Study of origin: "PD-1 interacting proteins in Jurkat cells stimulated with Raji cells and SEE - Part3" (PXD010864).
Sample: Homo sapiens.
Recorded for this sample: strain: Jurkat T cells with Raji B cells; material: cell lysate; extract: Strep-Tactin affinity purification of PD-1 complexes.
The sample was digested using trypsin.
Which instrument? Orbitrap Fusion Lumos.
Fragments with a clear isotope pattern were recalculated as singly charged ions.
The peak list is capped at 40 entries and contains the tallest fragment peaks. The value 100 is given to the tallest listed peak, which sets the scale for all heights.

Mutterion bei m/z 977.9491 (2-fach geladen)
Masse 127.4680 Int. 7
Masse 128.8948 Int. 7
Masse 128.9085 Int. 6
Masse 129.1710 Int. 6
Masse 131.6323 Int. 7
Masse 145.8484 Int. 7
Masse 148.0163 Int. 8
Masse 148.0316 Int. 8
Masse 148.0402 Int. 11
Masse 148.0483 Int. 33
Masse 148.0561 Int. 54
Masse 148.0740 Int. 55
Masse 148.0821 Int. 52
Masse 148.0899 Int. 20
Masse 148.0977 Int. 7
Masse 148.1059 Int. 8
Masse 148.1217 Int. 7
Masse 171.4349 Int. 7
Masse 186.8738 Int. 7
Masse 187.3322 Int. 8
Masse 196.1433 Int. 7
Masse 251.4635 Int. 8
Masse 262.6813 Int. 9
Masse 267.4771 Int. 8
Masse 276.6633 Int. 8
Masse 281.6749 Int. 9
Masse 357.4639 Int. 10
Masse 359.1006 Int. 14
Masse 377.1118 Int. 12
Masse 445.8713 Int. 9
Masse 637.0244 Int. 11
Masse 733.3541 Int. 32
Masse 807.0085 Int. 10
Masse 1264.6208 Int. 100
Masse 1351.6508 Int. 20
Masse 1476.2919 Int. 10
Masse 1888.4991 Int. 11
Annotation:
mz,ion
733.3541,y6
1264.6208,y11
1351.6508,y12 +S
377.1118,b3 +DTC[Carbamidomethyl]
359.1006,b3-H2O
Top hit: DTC[Carbamidomethyl]VQSPISSFPC[Carbamidomethyl]TDLK (90%)
Mods: carbamidomethylation on C3 and carbamidomethylation on C13 | Calculated monoisotopic mass: 1953.8812 Da | Precursor error: +1.2 ppm | Share of listed intensity explained: 29% | Bond coverage: 4 of 16 | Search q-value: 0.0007 | Protein: Beta/gamma crystallin domain-containing protein 1 (CRYBG1, Q9Y4K1) | Position in protein: 887-903 | Measured neutral mass: 1953.884 Da